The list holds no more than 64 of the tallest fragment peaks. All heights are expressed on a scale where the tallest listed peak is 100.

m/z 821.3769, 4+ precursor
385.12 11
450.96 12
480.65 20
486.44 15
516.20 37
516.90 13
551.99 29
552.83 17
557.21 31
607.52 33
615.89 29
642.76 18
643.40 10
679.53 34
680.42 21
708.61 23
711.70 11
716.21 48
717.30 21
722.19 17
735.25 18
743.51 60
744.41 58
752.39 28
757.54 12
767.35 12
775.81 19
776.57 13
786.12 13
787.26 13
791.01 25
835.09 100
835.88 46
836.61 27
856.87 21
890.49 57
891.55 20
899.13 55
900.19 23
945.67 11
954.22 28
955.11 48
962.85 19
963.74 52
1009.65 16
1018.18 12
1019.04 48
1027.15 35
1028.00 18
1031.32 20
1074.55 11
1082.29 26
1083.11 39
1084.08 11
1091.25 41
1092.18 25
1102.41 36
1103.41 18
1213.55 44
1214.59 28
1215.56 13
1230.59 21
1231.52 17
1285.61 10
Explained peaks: y6 at 743.51 | y11 at 1213.55 | y11++ at 607.52 | y16++ at 835.09 | y16+++ at 557.21 | y17++ +Q at 899.13 | y18++ +Q at 962.85 | y19++ +Q at 1027.15 | y20++ +Q at 1091.25 | b7 at 716.21 | b9++ +PM(+15.99) at 480.65 | b10 +A at 1031.32 | b10++ at 516.20 | b11 +A at 1102.41 | b11++ at 551.99 | b12 +Q at 1230.59 | b12++ at 615.89 | y12++ or y18+++ at 642.76 | b16++ or y24+++ at 856.87 | b7 isotope at 717.30 | b11 isotope at 1103.41 | y11 isotope at 1214.59 | b12 isotope at 1231.52
Best hit: MFAHGGDPM(+15.99)AAQQQQPGVMAPTSGQPHQFSK
Probability: 90%
Lower-ranked matches: M(+15.99)FAHGGDPMAAQQQQPGVMAPTSGQPHQFSK, 10%
Chemical formula: C140H212N42O44S3
Mass error: -0.6 ppm
Bond coverage: 10 of 30
Order not shown by the fragments: M1-D7, P8-M9, P16-A20, P21-Q25, P26-K31

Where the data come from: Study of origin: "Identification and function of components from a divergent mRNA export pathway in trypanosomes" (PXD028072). Derived from Trypanosoma cruzi Dm28c. Conditions of this sample: strain: Dm28c; treatment: pull-down bait TcSub2. Digestion was done with trypsin. The spectra were recorded on LTQ Orbitrap XL ETD. Expect fragment mass errors of up to 0.5 m/z.